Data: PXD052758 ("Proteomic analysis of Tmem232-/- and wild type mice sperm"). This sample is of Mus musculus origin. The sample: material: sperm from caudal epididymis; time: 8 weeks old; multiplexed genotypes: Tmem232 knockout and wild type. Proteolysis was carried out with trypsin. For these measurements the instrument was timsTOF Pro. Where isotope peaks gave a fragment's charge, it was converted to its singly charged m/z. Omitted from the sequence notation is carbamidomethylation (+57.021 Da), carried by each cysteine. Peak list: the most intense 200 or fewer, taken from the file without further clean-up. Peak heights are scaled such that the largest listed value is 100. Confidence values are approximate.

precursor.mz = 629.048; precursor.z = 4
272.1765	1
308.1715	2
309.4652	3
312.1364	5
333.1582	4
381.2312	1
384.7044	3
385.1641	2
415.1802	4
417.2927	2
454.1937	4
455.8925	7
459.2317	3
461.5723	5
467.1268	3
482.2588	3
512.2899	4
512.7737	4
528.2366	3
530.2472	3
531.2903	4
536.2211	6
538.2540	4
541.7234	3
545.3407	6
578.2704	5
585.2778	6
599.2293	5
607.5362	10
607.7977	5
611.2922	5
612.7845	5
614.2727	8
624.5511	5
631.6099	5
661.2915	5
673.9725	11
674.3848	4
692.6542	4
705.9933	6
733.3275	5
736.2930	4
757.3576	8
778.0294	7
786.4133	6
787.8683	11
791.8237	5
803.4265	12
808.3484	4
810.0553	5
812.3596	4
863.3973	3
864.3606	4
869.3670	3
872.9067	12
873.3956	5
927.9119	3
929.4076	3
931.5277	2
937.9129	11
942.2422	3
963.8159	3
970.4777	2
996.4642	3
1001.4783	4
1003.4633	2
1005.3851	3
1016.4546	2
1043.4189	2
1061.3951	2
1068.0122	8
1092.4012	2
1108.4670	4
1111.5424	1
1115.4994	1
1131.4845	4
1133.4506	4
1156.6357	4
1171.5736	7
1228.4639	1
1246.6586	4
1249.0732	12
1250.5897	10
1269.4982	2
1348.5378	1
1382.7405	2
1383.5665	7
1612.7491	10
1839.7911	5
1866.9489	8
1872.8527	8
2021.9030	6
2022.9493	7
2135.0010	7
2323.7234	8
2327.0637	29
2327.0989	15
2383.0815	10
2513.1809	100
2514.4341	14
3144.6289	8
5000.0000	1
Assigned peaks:
mz,ion
308.1715,internal-GHI
461.5723,y11 3+
538.2540,y13 3+
545.3407,y4
624.5511,prec-H2O 4+
673.9725,y16 3+
674.3848,y5
757.3576,y18 3+
786.4133,y6-NH3
791.8237,b14 2+
803.4265,y6
863.3973,y14-H2O 2+
927.9119,y15-H2O 2+
931.5277,y7
1016.4546,b9
1131.4845,b10
1383.5665,b12
1612.7491,y13
1839.7911,b16
1872.8527,y15
2327.0637,y19
2513.1809,prec
Leading candidate: SVGHIFEMDDHDAQKEEEIRK (almost certain)
Molecular formula: C106H165N31O38S
Monoisotopic mass: 2512.1653 Da
Matched intensity: 38%
Bond coverage: 12 of 20
Source protein: NGFI-A-binding protein 2 (Nab2, Q61127)
Position in protein: 277-297
Species: Mus musculus
Neutral mass: 2512.163 Da
Stretches of unproven order: S1-V2, H4-I5, E7-M8, H11-D12, A13-Q14, E18-K21